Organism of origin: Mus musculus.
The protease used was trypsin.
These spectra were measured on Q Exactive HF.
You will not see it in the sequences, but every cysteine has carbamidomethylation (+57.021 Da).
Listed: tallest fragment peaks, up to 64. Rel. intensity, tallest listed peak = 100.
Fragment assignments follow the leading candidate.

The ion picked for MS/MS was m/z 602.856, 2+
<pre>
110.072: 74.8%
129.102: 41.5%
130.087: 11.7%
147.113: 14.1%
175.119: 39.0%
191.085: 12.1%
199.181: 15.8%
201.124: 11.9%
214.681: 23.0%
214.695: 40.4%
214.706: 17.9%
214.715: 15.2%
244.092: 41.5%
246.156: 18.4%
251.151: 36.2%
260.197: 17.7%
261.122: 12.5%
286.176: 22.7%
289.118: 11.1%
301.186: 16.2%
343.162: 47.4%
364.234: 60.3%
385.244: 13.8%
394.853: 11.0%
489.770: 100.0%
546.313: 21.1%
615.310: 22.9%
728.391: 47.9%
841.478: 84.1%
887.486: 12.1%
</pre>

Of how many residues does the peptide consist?
The peptide has 11 residues.

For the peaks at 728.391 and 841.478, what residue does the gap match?
Gap: 113.087 | Match: leucine or isoleucine (L/I) | Residue mass: 113.084

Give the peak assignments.
147.113  y1 +K
301.186  y3 +GP
615.310  y6 +GQE
728.391  y7 +L
841.478  y8 +L
489.770  y9²⁺ +H
546.313  y10²⁺ +L
364.234  b3 +ILH
129.102  y1-H2O
130.087  y1-NH3
199.181  a2
251.151  internal LH
110.072  imm H

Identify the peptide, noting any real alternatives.
1. ILHLLGQEGPK, 0.99

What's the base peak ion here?
The ion y9²⁺ accounts for m/z 489.770: the last 9 residues (HLLGQEGPK), charge 2+.

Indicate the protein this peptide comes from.
Coatomer subunit gamma-1 (Copg1, Q9QZE5), residues 455 to 465.

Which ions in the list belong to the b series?
b3.